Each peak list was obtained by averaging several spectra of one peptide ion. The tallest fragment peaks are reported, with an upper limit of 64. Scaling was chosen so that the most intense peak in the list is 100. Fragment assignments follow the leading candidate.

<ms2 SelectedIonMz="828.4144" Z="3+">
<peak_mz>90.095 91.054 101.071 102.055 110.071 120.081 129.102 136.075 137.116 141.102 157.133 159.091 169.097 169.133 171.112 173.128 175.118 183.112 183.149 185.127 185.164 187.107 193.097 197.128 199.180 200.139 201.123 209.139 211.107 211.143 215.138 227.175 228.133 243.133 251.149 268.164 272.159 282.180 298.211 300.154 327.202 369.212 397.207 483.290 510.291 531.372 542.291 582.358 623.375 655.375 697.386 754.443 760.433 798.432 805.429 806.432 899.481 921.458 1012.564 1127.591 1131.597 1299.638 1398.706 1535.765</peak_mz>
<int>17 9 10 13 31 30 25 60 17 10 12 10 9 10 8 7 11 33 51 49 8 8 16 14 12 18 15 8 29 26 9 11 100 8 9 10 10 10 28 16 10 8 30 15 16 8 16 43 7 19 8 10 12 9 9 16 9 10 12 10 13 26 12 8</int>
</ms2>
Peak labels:
542.291  y5
655.375  y6 +I
754.443  y7 +V
185.127  b2 +LA
272.159  b3 +S
369.212  y7-NH3^2+
157.133  a2
101.071  immonium Q
102.055  immonium E
159.091  immonium W
Likeliest peptide: LASTEWVDIVNEENEVIAQASR(+10.01) - 60%

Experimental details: The sample was obtained from Escherichia coli. Fragmentation technique: HCD.